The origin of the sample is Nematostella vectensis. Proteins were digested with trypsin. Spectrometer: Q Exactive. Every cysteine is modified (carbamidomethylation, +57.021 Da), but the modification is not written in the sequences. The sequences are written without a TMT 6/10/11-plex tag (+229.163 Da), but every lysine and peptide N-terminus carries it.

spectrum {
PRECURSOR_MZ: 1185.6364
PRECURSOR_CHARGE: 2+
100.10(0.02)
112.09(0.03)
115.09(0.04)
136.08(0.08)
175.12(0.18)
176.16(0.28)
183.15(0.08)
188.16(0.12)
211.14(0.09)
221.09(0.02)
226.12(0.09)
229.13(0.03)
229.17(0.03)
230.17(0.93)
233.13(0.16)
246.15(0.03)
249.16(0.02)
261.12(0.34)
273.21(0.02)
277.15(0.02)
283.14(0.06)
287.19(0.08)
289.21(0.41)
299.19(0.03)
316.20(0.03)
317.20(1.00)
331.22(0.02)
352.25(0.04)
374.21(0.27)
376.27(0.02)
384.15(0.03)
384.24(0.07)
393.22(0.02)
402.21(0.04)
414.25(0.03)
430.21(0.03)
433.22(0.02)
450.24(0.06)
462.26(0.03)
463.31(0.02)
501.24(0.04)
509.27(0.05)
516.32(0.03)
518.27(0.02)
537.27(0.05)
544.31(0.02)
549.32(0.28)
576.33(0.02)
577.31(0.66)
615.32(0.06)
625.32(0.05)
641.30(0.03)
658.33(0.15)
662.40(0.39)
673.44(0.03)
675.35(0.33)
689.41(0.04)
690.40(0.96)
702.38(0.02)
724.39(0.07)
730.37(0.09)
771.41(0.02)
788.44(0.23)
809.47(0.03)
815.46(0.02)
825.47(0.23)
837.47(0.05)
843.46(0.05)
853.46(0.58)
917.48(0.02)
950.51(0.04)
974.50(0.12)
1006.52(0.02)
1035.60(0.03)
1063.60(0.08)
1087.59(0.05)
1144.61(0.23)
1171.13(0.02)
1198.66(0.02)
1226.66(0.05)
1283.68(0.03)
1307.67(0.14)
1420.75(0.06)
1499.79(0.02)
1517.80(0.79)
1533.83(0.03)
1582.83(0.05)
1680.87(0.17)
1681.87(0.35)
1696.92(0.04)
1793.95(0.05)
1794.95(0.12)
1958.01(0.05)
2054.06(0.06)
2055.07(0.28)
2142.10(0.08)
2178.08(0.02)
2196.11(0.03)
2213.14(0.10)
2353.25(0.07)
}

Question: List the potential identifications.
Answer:
1. SPYLYPLYGLGEIPQGFAR | 0.99

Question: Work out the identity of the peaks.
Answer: immonium R-NH3 (112.09), immonium Y (136.08), y1+ (175.12), int. PL-CO (183.15), int. PL (211.14), int. YG (221.09), int. PQ (226.12), y2-NH3+ (229.13), tag ion (230.17), int. PY-CO (233.13), y2+ (246.15), int. YL-CO (249.16), int. PY (261.12), int. YL (277.15), int. PQG (283.14), a1+ (289.21), b1+ (317.20), int. PYL (374.21), y3+ (393.22), b2+ (414.25), int. PQGF (430.21), y4-NH3+ (433.22), y4+ (450.24), int. PQGFA (501.24), int. PYLY (537.27), int. PLYGL (544.31), a3+ (549.32), b3+ (577.31), y6-NH3+ (658.33), a4+ (662.40), y6+ (675.35), b4+ (690.40), y7-NH3+ (771.41), y7+ (788.44), a5+ (825.47), b5+ (853.46), y8+ (917.48), b6+ (950.51), y9+ (974.50), a7+ (1035.60), b7+ (1063.60), y10+ (1087.59), y11+ (1144.61), a8+ (1198.66), b8+ (1226.66), b9+ (1283.68), y12+ (1307.67), y13+ (1420.75), y14-H2O+ (1499.79), y14+ (1517.80), b12+ (1582.83), y15+ (1680.87), y16+ (1793.95), y18+ (2054.06)

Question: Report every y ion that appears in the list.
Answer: y1, y2, y3, y4, y6, y7, y8, y9, y10, y11, y12, y13, y14, y15, y16 and y18.

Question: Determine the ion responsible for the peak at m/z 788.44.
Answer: The peak at m/z 788.44 comes from y7+, that is, the last 7 residues (IPQGFAR), charge 1+.